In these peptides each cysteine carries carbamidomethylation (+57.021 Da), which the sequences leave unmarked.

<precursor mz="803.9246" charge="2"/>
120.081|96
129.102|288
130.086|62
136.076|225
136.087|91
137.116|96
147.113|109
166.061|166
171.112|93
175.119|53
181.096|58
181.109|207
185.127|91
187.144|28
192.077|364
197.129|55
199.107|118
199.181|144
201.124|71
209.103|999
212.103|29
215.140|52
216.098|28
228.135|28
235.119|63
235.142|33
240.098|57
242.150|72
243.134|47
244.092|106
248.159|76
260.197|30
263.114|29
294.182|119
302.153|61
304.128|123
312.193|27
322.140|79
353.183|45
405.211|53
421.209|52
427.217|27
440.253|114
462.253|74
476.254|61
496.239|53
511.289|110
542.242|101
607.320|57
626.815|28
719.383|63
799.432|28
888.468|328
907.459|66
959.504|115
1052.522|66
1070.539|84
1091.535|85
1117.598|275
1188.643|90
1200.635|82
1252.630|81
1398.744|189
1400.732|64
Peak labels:
ion	m/z
y1 +K	147.113
y2 +T	248.159
y4 +DV	462.253
y8	888.468
y9 +A	959.504
y13	1398.744
b2 +AH	209.103
b7	719.383
y1-18	129.102
y1-17	130.086
y10-17	1070.539
a2	181.109
internal PTL-18	294.182
internal PTL	312.193
internal PSLE	427.217
internal PTLQ	440.253
internal PTLQA	511.289
internal PSLED	542.242
Best match: AHPTLQAPSLEDVTK [high]
Modifications: none
Monoisotopic mass: 1605.8362 Da
Share of listed intensity explained: 45%
Stretches of unproven order: A1-H2, P3-Q6, P8-E11, D12-V13

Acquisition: Organism: Homo sapiens. Experimental condition: material: eutopic endometrial stromal cells; method: SILAC spike-in standard, Q Exactive LC-MS/MS. Digestion: trypsin. Fragmentation technique: HCD.